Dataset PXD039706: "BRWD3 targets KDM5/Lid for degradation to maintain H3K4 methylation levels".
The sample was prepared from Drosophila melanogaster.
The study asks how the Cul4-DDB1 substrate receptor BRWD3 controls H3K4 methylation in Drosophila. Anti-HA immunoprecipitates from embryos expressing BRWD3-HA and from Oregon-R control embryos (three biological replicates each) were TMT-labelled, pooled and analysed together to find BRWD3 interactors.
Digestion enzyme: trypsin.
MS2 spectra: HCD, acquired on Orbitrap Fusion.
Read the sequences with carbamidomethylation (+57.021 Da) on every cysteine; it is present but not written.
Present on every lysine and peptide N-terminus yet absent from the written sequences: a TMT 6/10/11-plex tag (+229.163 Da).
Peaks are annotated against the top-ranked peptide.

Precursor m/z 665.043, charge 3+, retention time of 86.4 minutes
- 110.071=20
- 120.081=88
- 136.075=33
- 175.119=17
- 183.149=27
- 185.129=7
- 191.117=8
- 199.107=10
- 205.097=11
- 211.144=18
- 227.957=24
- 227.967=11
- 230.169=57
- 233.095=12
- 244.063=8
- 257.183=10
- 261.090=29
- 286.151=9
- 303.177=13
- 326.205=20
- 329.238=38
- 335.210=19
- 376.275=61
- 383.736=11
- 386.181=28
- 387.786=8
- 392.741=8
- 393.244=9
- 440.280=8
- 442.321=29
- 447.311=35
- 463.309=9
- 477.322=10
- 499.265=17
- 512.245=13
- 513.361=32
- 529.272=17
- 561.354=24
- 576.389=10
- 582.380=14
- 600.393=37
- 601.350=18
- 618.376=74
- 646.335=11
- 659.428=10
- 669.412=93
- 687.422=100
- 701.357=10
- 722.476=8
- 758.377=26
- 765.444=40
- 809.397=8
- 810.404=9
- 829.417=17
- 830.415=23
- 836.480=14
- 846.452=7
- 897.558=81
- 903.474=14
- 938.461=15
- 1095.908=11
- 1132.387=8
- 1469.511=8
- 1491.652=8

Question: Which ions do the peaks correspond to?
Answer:
| m/z | ion |
|---|---|
| 376.275 | y1 |
| 447.311 | y2 |
| 561.354 | y3 |
| 618.376 | y4 |
| 765.444 | y5 |
| 836.480 | y6 |
| 329.238 | b1 |
| 442.321 | b2 |
| 513.361 | b3 |
| 600.393 | b4 |
| 687.422 | b5 |
| 897.558 | b7 |
| 601.350 | y4-NH3 |
| 582.380 | b4-H2O |
| 669.412 | b5-H2O |
| 659.428 | a5 |
| 183.149 | internal PI-CO |
| 185.129 | internal LA |
| 205.097 | internal FG |
| 211.144 | internal PI |
| 233.095 | internal ME-CO |
| 261.090 | internal ME |
| 120.081 | imm. F |
| 230.169 | tag ion |

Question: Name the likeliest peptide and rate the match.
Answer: VLASSPIMEAFGNAK
Estimated probability: 99%
Alternatives: nothing close